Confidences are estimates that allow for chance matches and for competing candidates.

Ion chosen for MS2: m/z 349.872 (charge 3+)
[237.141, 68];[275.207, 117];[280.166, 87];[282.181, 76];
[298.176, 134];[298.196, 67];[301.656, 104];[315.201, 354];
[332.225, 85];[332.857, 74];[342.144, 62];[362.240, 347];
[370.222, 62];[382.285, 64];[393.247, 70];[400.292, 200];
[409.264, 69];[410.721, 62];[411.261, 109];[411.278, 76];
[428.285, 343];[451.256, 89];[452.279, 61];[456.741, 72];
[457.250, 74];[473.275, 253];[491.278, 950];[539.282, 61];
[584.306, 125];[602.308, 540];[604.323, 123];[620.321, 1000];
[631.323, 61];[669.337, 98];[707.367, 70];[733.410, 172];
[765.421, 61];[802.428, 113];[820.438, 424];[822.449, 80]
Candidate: KVSIEESKK, very strong, 99%
Elemental formula: C45H82N12O16
Calculated monoisotopic mass: 1046.5972 Da
Matched intensity: 78%
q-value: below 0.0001
Neutral mass: 1046.594 Da
Fragment ions:
237.141: y4-H2O 2+
275.207: y2
298.176: b3-NH3
301.656: y5-H2O 2+
315.201: b3
362.240: y3
400.292: a4
410.721: y7 2+
411.261: b4-NH3
428.285: b4
451.256: b8 2+
473.275: y4-H2O
491.278: y4
602.308: y5-H2O
620.321: y5
669.337: b6-NH3
733.410: y6
802.428: y7-H2O
820.438: y7

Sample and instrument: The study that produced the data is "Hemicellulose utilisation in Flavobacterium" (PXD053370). Organism(s): Flavobacterium sp. F52. enzyme=trypsin. Run on Orbitrap Fusion.